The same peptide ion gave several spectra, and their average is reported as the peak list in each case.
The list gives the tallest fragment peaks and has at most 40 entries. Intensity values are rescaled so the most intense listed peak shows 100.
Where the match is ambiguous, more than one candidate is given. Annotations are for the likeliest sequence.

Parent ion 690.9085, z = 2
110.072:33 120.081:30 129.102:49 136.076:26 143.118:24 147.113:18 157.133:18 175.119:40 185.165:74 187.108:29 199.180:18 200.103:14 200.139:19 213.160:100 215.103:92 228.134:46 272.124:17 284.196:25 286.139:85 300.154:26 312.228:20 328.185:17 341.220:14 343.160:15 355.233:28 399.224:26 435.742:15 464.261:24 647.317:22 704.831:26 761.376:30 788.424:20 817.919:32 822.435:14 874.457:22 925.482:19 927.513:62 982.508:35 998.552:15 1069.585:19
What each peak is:
147.113	y1
927.513	y9
464.261	y9++
998.552	y10
1069.585	y11
213.160	b2
312.228	b3
129.102	y1-H2O
185.165	a2
284.196	internal LVA
300.154	internal EGI
355.233	internal LVAA
What it could be:
1. VLVAAPEGIAALEK	probable, 90%
PTMs: none; Intensity explained: 36%; Bonds covered: 5 of 13; Protein's organism: Escherichia coli

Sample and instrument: The material is from Escherichia coli. The fragmentation method was HCD.